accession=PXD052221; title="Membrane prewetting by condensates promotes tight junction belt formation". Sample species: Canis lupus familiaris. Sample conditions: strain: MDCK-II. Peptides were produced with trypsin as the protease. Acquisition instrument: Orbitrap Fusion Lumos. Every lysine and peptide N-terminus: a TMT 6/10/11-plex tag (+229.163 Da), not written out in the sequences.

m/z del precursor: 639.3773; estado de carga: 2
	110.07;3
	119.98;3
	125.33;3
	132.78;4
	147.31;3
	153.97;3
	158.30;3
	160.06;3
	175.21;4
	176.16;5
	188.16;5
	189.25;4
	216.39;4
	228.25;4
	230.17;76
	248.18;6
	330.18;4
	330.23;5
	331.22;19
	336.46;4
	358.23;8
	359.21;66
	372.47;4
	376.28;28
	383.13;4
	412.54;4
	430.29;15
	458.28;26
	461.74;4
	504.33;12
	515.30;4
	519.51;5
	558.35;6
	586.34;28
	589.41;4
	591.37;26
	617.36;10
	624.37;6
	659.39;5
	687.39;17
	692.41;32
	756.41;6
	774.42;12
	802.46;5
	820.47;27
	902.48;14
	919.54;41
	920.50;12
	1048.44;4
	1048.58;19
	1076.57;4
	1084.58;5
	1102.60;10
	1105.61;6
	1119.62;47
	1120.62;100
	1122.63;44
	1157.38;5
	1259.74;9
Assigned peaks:
376.28 y1 +K
504.33 y2 +Q
591.37 y3 +S
692.41 y4 +T
820.47 y5 +Q
919.54 y6 +V
359.21 b1 +E
458.28 b2 +V
586.34 b3 +Q
687.39 b4 +T
774.42 b5 +S
902.48 b6 +Q
802.46 y5-H2O
756.41 b5-H2O
331.22 a1
430.29 a2
558.35 a3
230.17 cleaved tag
Possible sequences:
1. EVQTSQK [high, 99%]
Mods: only the fixed ones
Calculated mass: 1276.7393 Da
Precursor mass error: +0.6 ppm
Explained intensity: 54%
Backbone bonds with an ion: 6 of 6
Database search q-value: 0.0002
Precursor neutral mass: 1276.740 Da
Residues whose order the peaks leave open: none